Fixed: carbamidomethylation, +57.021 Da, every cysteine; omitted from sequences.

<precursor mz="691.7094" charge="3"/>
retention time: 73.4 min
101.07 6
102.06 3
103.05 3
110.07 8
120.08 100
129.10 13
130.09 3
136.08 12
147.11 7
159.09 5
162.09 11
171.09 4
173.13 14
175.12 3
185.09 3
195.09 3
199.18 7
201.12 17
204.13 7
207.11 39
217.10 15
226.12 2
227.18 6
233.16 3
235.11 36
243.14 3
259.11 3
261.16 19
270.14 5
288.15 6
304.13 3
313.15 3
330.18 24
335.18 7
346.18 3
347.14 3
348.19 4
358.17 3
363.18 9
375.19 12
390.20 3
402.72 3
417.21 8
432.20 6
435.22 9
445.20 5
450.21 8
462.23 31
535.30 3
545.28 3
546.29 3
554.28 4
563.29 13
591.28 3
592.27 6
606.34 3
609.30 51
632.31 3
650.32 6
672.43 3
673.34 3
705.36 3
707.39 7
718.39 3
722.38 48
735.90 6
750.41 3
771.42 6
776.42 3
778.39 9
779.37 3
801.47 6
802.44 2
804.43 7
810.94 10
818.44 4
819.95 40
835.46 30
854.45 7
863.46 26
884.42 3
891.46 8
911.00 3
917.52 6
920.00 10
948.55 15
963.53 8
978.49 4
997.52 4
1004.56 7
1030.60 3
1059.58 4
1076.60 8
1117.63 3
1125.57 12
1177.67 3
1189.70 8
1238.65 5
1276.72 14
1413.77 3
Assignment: FSLSPAGHSLQILLFSNGGK, probability 0.99
Theoretical neutral mass: 2072.1055 Da
Explained intensity: 83%
Bond coverage: 19 of 19
Measured neutral mass: 2072.106 Da
Fragment annotation: 101.07 = imm Q, 110.07 = imm H, 120.08 = imm F, 129.10 = y1-H2O, 130.09 = y1-NH3, 147.11 = y1, 173.13 = internal-SL-CO, 185.09 = internal-SP, 195.09 = internal-GH, 199.18 = internal-IL-CO, 201.12 = internal-SL, 204.13 = y2, 207.11 = a2, 217.10 = b2-H2O, 226.12 = internal-PAG, 227.18 = internal-IL, 235.11 = b2, 243.14 = y3-H2O, 259.11 = internal-SNG, 261.16 = y3, 270.14 = internal-SLS-H2O, 288.15 = internal-SLS, 313.15 = internal-SPAG, 330.18 = b3-H2O, 348.19 = b3, 358.17 = y4-NH3, 363.18 = internal-PAGH, 375.19 = y4, 390.20 = b8-H2O++, 417.21 = b4-H2O, 435.22 = b4, 445.20 = y5-NH3, 450.21 = internal-PAGHS, 462.23 = y5, 554.28 = b11-H2O++, 563.29 = b11++, 591.28 = y6-H2O, 592.27 = y6-NH3, 609.30 = y6, 705.36 = y7-NH3, 707.39 = y13++, 722.38 = y7, 735.90 = y14++, 771.42 = y15++, 779.37 = b8-H2O, 810.94 = y16-H2O++, 818.44 = y8-NH3, 819.95 = y16++, 835.46 = y8, 854.45 = y17-H2O++, 863.46 = y17++, 884.42 = b9, 911.00 = y18-H2O++, 920.00 = y18++, 948.55 = y9, 963.53 = y19++, 997.52 = b10, 1059.58 = y10-NH3, 1076.60 = y10, 1125.57 = b11, 1189.70 = y11, 1238.65 = b12, 1276.72 = y12, 1413.77 = y13

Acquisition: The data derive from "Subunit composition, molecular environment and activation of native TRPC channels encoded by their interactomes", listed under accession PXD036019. Species in the dataset: Mus musculus and Rattus norvegicus. Sample conditions: material: brain plasma membrane-enriched fraction; genotype: TRPC1 knockout; treatment: affinity purification with anti-TRPC1 antibodies (1A+1B); extract: solubilised in ComplexioLyte CL-91. Protease used: trypsin.